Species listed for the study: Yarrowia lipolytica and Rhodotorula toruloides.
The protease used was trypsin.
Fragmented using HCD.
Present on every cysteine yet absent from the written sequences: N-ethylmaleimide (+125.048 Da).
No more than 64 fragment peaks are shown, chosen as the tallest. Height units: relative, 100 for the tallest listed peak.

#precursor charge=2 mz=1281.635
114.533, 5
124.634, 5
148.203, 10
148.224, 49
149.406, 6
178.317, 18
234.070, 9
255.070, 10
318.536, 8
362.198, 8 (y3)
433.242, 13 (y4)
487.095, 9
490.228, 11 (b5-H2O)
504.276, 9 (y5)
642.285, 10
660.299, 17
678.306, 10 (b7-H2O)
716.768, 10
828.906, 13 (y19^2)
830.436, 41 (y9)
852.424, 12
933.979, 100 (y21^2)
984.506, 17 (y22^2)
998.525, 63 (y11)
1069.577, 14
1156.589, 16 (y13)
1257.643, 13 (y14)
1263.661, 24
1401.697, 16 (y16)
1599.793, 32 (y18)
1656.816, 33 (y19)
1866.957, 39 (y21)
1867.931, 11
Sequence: SVSFSSTPLGPTGSTSAPAPSAAAANTK [fairly high]
Formula: C109H176N30O41
Share of listed intensity explained: 66%
Bonds covered: 12 of 27
Residues whose order the peaks leave open: S1-S6, P8-L9, P11-T12, G13-S14, S16-A17, P18-A19, P20-A23, N26-K28